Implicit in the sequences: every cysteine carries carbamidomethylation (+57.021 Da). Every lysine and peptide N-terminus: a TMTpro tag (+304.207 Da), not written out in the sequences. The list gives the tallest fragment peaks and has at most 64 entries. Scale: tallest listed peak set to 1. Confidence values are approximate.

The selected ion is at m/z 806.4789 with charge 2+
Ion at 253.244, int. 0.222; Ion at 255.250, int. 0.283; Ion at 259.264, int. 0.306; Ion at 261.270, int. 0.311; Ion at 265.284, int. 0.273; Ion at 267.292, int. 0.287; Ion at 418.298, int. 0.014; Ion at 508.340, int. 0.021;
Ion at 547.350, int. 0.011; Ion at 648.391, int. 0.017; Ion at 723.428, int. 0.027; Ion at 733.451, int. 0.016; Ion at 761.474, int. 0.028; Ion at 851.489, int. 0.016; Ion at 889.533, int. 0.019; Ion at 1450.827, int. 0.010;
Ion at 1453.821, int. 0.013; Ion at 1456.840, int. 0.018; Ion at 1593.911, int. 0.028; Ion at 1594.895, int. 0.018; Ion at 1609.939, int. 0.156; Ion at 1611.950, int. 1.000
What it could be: {"LETLQSQGK": "90%"}
Precursor mass error: -3.5 ppm
Matched intensity: 37%
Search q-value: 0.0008
Observed mass: 1610.943 Da
Order not fixed by the main ion series: S6-Q7, G8-K9
Fragment annotation:
418.298 b1
508.340 y2
547.350 b2
648.391 b3
723.428 y4
761.474 b4
851.489 y5
889.533 b5
1611.950 parent

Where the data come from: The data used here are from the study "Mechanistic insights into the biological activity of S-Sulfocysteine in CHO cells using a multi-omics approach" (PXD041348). The sample was taken from Cricetulus griseus. Experimental condition: run type: fraction series; strain: CHO-K1 GS; material: cells; extract: tryptic peptides, high pH reversed-phase fraction; fraction: fraction 3. Proteins were digested with trypsin. Instrument: timsTOF Pro.